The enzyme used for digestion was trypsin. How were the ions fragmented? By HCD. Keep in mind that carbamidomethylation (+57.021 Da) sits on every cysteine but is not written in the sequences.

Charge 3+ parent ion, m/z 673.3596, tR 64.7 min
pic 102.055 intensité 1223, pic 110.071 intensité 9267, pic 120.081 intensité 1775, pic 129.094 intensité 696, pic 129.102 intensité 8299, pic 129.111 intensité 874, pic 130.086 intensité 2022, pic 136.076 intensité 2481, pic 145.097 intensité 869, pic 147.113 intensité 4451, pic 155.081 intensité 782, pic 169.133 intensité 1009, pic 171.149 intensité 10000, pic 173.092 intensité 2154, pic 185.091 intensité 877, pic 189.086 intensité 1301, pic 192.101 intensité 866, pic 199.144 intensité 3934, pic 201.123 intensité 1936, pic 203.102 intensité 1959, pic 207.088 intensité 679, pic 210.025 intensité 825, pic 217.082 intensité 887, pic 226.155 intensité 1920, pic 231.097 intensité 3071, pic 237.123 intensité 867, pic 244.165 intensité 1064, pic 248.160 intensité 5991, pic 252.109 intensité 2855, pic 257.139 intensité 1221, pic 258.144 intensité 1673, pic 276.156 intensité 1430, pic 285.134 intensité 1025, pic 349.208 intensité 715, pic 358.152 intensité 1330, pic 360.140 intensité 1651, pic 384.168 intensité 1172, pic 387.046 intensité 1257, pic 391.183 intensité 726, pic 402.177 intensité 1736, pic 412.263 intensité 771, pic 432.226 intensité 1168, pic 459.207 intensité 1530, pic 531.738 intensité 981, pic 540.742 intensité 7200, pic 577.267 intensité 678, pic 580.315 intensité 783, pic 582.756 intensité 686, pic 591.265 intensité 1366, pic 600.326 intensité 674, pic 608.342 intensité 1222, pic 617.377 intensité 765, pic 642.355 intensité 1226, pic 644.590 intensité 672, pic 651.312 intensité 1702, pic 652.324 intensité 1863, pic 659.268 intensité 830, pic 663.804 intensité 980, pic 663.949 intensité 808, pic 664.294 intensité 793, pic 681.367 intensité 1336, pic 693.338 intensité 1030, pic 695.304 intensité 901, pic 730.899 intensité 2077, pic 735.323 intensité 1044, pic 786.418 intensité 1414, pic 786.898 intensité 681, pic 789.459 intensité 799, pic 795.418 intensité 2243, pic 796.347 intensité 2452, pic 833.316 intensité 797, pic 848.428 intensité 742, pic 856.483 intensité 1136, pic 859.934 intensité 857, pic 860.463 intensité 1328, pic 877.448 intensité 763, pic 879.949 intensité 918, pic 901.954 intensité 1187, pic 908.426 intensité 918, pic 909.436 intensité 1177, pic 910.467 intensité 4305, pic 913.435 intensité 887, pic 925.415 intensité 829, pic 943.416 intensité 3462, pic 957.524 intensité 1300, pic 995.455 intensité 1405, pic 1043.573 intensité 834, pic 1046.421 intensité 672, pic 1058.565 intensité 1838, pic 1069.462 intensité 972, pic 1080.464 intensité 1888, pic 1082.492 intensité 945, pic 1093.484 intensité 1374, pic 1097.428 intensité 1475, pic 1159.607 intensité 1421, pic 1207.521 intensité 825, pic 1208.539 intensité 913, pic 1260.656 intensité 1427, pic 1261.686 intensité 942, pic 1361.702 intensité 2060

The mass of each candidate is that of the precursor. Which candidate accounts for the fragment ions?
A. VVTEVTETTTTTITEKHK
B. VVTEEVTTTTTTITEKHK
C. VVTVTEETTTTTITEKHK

Select B (VVTEEVTTTTTTITEKHK). Looking at matched b and y ions, we get 12 for A, 15 for B and 11 for C.

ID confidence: very high
What each peak is:
171.149 a2
110.071 Imm-H
129.102 y1-H2O
147.113 y1
910.467 y16 2+
199.144 b2
795.418 y14 2+
730.899 y13 2+
1361.702 y12
130.086 y1-NH3
1058.565 y9
360.140 int(TEE)
459.207 int(VTEE)
1260.656 y11
1159.607 y10
786.418 y14-H2O 2+
681.367 y12 2+
957.524 y8
642.355 y5
102.055 Imm-E
901.954 y16-NH3 2+
856.483 y7
859.934 y15 2+
580.315 y10 2+
412.263 y3
786.898 y14-NH3 2+